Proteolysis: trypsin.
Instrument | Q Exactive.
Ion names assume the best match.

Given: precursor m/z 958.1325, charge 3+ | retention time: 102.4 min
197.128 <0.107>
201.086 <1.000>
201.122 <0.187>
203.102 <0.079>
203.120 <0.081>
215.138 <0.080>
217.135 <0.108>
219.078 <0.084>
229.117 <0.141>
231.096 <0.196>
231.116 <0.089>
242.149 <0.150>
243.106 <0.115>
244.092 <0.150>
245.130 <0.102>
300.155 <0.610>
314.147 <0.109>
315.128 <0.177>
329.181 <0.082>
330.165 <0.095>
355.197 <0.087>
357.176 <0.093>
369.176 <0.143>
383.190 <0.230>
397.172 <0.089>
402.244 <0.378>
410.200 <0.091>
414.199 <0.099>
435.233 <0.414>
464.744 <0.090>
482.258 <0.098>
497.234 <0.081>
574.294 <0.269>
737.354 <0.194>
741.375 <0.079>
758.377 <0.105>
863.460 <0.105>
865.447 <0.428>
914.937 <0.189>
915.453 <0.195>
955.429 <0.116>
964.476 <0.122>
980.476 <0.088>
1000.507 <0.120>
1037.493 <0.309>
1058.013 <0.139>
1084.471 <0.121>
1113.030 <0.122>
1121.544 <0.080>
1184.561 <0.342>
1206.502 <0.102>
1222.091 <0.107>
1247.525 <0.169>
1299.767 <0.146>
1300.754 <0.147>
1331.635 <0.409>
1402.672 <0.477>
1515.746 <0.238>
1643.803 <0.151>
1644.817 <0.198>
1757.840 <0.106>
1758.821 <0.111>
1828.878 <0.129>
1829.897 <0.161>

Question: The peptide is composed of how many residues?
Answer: It has 27 residues.

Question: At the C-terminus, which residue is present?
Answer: Arginine, symbol R.

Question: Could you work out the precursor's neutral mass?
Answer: It comes to 2871.376 Da, via (m/z − 1.00728) × 3.

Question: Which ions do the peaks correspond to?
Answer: 402.244 -> y(3) +QVR | 574.294 -> y(5) +GD | 737.354 -> y(6) +Y | 369.176 -> y(6)++ | 865.447 -> y(7) +K | 980.476 -> y(8) +D | 1037.493 -> y(9) +G | 1184.561 -> y(10) +F | 1331.635 -> y(11) +F | 1402.672 -> y(12) +A | 1515.746 -> y(13) +L | 758.377 -> y(13)++ | 1643.803 -> y(15) +GA | 1757.840 -> y(16) +N | 1828.878 -> y(17) +A | 914.937 -> y(17)++ | 964.476 -> y(18)++ +V | 1121.544 -> y(21)++ +QDA | 201.086 -> b(2) +AE | 300.155 -> b(3) +V | 1113.030 -> y(21)-NH3++ | 201.122 -> int SL | 203.120 -> int VM-CO | 219.078 -> int MS | 229.117 -> int EV | 231.116 -> int VM | 242.149 -> int LQ | 243.106 -> int ANG | 244.092 -> int QD | 315.128 -> int QDA | 329.181 -> int SLQ | 357.176 -> int LQD | 414.199 -> int QDAV | 1644.817 -> y(15) isotope

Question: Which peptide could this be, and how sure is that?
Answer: AEVMSLQDAVANGALAFFGDKYGDQVR
Certainty: 99%
Could also be: none in contention

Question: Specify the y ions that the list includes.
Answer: y3, y5, y6, y7, y8, y9, y10, y11, y12, y13, y15, y16, y17, y18 and y21.

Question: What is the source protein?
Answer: Alanine--tRNA ligase (alaS, A0A0K2GD80), residues 629 to 655.